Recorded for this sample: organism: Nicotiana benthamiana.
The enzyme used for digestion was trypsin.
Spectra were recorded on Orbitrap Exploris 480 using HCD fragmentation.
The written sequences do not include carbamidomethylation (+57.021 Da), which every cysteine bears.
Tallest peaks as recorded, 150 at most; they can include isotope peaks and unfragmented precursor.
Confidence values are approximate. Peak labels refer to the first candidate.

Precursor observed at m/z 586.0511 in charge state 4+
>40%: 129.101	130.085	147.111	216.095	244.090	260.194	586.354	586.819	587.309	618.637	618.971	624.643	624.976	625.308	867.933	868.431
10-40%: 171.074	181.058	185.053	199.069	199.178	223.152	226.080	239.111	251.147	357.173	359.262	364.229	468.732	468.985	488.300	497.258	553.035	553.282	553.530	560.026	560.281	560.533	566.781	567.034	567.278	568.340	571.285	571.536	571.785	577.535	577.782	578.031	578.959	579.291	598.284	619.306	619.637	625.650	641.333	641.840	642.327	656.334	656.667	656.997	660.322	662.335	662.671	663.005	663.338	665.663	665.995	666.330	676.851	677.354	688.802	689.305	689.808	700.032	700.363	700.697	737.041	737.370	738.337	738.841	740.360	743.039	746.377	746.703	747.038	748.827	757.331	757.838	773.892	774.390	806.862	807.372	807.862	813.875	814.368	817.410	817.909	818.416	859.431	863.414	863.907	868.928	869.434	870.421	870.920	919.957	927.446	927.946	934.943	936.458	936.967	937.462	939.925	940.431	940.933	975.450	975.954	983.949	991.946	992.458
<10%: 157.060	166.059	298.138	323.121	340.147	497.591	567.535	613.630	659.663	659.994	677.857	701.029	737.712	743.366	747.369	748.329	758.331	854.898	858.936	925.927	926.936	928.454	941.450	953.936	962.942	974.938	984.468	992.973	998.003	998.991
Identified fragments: 147.111 y1+ | 260.194 y2+ | 359.262 y3+ | 488.300 y4+ | 641.333 y10++ | 676.851 y11++ | 497.258 y12+++ | 773.892 y13++ | 817.410 y14++ | 867.933 y15++ | 578.959 y15+++ | 936.458 y16++ | 624.643 y16+++ | 662.335 y17+++ | 700.032 y18+++ | 743.039 y19+++ | 244.090 b2+ | 357.173 b3+ | 927.446 b16++ | 991.946 b17++ | 129.101 y1-H2O+ | 130.085 y1-NH3+ | 858.936 y15-H2O++ | 859.431 y15-NH3++ | 226.080 b2-H2O+ | 340.147 b3-NH3+ | 216.095 a2+ | 223.152 int. LH-CO | 239.111 int. HT | 251.147 int. LH | 364.229 int. LLH | 497.591 y12+++ isotope | 579.291 y15+++ isotope | 624.976 y16+++ isotope | 625.308 y16+++ 2nd isotope | 641.840 y10++ isotope | 662.671 y17+++ isotope | 663.005 y17+++ 2nd isotope | 663.338 y17+++ 3rd isotope | 677.354 y11++ isotope | 677.857 y11++ 2nd isotope | 700.363 y18+++ isotope | 700.697 y18+++ 2nd isotope | 701.029 y18+++ 3rd isotope | 774.390 y13++ isotope | 817.909 y14++ isotope | 818.416 y14++ 2nd isotope | 868.431 y15++ isotope | 868.928 y15++ 2nd isotope | 869.434 y15++ 3rd isotope | 927.946 b16++ isotope | 928.454 b16++ 2nd isotope | 936.967 y16++ isotope | 937.462 y16++ 2nd isotope
Interpretation: NELLHTSGHAHREELEEVLK
Probability: 0.99
PTMs: none
Cleavages seen: 14 of 19